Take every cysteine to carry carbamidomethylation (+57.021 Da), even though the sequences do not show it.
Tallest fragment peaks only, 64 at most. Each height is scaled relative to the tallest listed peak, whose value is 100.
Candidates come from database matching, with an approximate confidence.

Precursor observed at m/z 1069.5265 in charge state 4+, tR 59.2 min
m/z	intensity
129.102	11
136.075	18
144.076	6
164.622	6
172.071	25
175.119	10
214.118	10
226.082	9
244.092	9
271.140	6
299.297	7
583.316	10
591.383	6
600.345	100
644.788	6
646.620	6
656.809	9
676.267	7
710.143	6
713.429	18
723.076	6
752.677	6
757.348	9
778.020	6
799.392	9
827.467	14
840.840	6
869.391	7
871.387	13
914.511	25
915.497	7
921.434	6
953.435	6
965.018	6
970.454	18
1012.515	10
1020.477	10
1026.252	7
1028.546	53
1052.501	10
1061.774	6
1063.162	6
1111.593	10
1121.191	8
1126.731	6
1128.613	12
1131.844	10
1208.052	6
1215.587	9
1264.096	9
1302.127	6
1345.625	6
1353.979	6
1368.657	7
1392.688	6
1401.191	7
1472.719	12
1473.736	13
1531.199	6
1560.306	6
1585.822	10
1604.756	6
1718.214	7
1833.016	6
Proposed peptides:
  [Carbamyl]-QVKDNENVVNEYSSELEKHQLYIDETVNSNIPTNLR | probable
Chemical formula: C182H288N52O67
Share of listed intensity explained: 63%
Bond coverage: 15 of 35
Source protein: Fibrinogen beta chain (FGB, P02675)
Observed mass: 4274.077 Da
Order not fixed by the main ion series: K3-E6, V9-E11, Y12-L21, D24-V27, P32-L35
Assignments: 136.075 [imm Y]; 144.076 [a1]; 172.071 [b1]; 175.119 [y1]; 214.118 [internal NV]; 226.082 [internal NE-H2O]; 244.092 [internal NE]; 271.140 [b2]; 583.316 [y5-NH3]; 600.345 [y5]; 656.809 [b11 2+]; 713.429 [y6]; 757.348 [b6]; 827.467 [y7]; 871.387 [b7]; 914.511 [y8]; 953.435 [b8-NH3]; 970.454 [b8]; 1028.546 [y9]; 1052.501 [b9-NH3]; 1121.191 [b28 3+]; 1264.096 [b21 2+]; 1345.625 [b22 2+]; 1368.657 [y35 3+]; 1472.719 [y13]; 1473.736 [y25-NH3 2+]; 1585.822 [y14]

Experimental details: Sample: Homo sapiens. The sample: clinical group: histologically normal; time: fetal; material: testis; extract: basic reversed-phase peptide fractionation; method: basic reversed-phase fractionation, LTQ Orbitrap Elite; fraction: 04. Protein cleavage by trypsin. Ions fragmented via HCD.